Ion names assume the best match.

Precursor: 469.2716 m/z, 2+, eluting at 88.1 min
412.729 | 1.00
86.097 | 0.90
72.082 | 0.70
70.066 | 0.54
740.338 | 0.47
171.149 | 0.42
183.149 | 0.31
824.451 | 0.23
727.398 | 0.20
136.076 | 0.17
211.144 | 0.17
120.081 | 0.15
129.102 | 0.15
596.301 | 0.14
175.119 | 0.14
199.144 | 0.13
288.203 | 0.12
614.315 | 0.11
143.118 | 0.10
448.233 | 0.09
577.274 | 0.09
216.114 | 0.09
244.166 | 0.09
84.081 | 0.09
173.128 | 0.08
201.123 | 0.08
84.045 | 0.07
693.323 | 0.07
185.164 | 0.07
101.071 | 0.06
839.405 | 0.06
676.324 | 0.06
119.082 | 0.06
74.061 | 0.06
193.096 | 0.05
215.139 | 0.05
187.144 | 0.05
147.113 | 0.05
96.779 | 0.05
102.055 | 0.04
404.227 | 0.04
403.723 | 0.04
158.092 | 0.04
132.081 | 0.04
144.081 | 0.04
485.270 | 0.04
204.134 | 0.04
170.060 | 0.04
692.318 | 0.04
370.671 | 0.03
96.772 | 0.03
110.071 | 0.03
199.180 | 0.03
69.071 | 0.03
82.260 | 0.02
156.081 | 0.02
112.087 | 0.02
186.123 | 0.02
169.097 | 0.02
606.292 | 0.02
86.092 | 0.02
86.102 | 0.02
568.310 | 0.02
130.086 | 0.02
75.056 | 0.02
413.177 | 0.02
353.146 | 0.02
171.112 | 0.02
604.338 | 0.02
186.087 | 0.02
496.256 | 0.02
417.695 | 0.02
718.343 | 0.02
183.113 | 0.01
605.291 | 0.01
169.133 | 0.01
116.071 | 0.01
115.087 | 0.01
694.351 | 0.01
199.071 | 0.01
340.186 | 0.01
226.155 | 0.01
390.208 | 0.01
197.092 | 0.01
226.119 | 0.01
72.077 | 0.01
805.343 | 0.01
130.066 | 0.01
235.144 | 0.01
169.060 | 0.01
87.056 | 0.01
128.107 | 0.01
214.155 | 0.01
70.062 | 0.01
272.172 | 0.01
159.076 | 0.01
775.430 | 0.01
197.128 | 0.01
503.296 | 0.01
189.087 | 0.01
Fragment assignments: 147.11 (y1); 244.17 (y2); 485.27 (y5); 614.32 (y6); 727.40 (y7); 824.45 (y8); 412.73 (y8++); 211.14 (b2); 129.10 (y1-H2O); 130.09 (y1-NH3); 226.16 (y2-H2O); 596.30 (y6-H2O); 403.72 (y8-H2O++); 183.15 (a2); 340.19 (internal PLT(fo)); 70.07 (Imm-P); 84.08 (Imm-K-NH3); 86.10 (Imm-L/I); 404.23 (y8-H2O++ 13C)
Likeliest peptide: IPLT(fo)GPSPK
ID confidence: fair
Other candidates: IPLTGPS(fo)PK [speculative]
The fragments leave the site open.

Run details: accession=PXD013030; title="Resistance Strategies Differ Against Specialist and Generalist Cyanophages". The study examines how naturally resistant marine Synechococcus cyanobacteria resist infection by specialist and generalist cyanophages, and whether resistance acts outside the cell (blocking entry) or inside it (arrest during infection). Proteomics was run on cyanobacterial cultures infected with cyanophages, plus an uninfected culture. Experimental condition: organism: Synechococcus; treatment: cyanophage infection. The enzyme used for digestion was trypsin. Fragmentation by HCD; spectra measured on Q Exactive.